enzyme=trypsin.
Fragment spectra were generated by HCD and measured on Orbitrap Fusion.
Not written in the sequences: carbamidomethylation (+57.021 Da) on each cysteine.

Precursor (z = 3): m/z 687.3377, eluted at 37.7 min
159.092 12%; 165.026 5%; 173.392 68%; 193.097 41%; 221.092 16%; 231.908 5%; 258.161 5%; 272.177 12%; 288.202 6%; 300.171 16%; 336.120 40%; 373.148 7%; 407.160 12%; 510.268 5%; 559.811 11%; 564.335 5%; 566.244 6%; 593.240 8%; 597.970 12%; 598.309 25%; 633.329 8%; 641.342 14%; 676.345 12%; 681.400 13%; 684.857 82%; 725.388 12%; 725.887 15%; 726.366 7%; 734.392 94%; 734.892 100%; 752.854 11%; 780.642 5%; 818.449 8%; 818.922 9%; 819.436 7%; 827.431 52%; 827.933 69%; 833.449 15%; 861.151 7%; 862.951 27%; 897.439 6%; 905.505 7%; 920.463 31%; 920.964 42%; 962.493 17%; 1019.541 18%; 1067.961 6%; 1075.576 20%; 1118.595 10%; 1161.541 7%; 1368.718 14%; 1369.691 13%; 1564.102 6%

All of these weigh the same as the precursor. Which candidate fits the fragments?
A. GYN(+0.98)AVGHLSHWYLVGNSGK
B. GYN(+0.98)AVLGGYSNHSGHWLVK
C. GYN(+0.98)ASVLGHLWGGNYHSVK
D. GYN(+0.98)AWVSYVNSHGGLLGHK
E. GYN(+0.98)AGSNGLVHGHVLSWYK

GYN(+0.98)AWVSYVNSHGGLLGHK (D). For the b and y ions, the match counts are 6 for A, 6 for B, 8 for C, 18 for D and 6 for E.

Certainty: confident
Annotation: 681.400 -> y7, 818.449 -> y8 +H, 905.505 -> y9 +S, 1019.541 -> y10 +N, 510.268 -> y10^2+, 1118.595 -> y11 +V, 559.811 -> y11^2+, 641.342 -> y12^2+ +Y, 1368.718 -> y13 +S, 684.857 -> y13^2+, 734.392 -> y14^2+ +V, 827.431 -> y15^2+ +W, 862.951 -> y16^2+ +A, 920.463 -> y17^2+ +N(+0.98), 221.092 -> b2 +GY, 336.120 -> b3 +N(+0.98), 407.160 -> b4 +A, 593.240 -> b5 +W, 676.345 -> y13-NH3^2+, 725.388 -> y14-H2O^2+, 725.887 -> y14-NH3^2+, 818.922 -> y15-NH3^2+, 193.097 -> a2, 159.092 -> immonium W, 734.892 -> y14^2+ isotope, 827.933 -> y15^2+ isotope, 920.964 -> y17^2+ isotope